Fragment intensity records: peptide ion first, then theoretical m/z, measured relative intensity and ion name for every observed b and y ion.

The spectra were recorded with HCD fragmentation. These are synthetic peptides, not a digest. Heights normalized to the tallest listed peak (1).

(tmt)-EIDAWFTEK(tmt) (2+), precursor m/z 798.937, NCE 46
359.213;0.600 b1
376.276;0.190 y1
472.297;0.110 b2
505.318;0.080 y2
587.324;1.000 b3
606.366;0.090 y3
658.361;0.300 b4
753.434;0.060 y4
844.440;0.070 b5
939.514;0.020 y5
991.509;0.020 b6
1010.551;0.010 y6

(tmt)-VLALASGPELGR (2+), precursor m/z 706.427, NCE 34
175.119;0.220 y1
232.140;0.070 y2
329.239;1.000 b1
345.224;0.430 y3
442.323;0.550 b2
513.360;0.550 b3
571.320;0.070 y5
626.444;0.410 b4
628.341;0.160 y6
715.373;0.280 y7
784.513;0.190 b6
786.410;0.340 y8
841.534;0.180 b7
899.495;0.250 y9
970.532;0.350 y10
1067.630;0.190 b9
1083.616;0.610 y11
1180.714;0.030 b10
1237.735;0.040 b11

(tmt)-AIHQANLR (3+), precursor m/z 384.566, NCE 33
175.119;0.340 y1
276.179;0.120 b3++
288.203;0.060 y2
301.207;0.450 b1
340.208;0.160 b4++
369.704;0.100 y6++
375.727;0.060 b5++
402.246;0.150 y3
414.291;1.000 b2
432.748;0.070 b6++
473.283;0.480 y4
551.350;0.260 b3
601.342;0.430 y5
738.401;0.020 y6

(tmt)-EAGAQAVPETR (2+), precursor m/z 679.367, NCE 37
175.119;0.360 y1
276.167;1.000 y2
359.213;0.450 b1
405.209;0.010 y3
430.250;0.200 b2
487.271;0.150 b3
502.262;0.410 y4
558.308;0.240 b4
601.330;0.080 y5
672.367;0.120 y6
686.367;0.430 b5
757.404;0.900 b6
800.426;0.100 y7
856.473;0.770 b7
871.463;0.070 y8
928.485;0.220 y9
999.522;0.410 y10
1082.568;0.200 b9
1183.616;0.060 b10